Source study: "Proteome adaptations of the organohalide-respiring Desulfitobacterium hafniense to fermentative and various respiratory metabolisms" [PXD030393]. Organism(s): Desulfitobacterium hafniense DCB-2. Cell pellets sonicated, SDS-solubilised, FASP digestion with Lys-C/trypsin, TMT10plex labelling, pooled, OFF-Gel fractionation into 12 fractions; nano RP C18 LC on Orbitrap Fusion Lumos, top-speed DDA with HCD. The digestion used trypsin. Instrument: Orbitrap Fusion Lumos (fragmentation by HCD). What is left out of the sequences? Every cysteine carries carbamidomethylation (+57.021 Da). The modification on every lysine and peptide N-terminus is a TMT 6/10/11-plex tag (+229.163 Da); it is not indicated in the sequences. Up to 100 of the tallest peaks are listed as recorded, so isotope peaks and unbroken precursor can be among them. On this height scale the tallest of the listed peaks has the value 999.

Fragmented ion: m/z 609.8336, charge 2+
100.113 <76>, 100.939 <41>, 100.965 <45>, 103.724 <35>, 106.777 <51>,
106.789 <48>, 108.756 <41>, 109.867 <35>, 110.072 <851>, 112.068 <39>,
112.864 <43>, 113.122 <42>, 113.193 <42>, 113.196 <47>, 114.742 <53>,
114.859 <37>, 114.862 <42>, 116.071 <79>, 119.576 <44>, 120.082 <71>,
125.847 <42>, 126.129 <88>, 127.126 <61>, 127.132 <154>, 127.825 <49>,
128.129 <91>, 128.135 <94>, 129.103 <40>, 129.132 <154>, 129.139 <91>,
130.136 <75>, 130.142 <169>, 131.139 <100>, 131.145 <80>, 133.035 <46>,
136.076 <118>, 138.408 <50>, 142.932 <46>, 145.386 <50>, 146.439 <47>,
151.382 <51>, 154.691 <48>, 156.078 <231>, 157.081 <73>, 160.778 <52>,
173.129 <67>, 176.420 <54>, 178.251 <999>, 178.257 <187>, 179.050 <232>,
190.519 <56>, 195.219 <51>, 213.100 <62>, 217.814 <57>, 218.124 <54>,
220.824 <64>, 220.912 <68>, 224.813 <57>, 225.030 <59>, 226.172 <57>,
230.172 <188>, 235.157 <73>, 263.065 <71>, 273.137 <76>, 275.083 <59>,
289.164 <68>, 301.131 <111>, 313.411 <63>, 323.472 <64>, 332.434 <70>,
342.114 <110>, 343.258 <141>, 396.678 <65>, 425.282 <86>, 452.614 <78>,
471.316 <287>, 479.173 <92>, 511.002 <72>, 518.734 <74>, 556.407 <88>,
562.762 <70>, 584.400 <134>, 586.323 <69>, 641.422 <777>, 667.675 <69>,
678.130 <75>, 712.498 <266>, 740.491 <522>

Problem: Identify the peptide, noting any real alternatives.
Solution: LQLGVHYC (99%)

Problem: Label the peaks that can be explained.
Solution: [(110.072, "immonium H"), (126.129, "reporter"), (127.126, "reporter"), (127.132, "reporter"), (128.129, "reporter"), (128.135, "reporter"), (129.132, "reporter"), (129.139, "reporter"), (130.136, "reporter"), (130.142, "reporter"), (131.139, "reporter"), (131.145, "reporter"), (136.076, "immonium Y"), (179.050, "y1"), (230.172, "whole tag"), (342.114, "y2"), (343.258, "b1"), (471.316, "b2"), (479.173, "y3"), (556.407, "a3"), (584.400, "b3"), (641.422, "b4"), (712.498, "a5"), (740.491, "b5")]

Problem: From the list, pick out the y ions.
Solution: y1, y2 and y3.

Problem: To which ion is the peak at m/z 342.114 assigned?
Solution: m/z 342.114 is y2: the last 2 residues (YC), charge 1+.

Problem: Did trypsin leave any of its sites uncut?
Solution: None were missed.

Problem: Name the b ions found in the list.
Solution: b1, b2, b3, b4 and b5.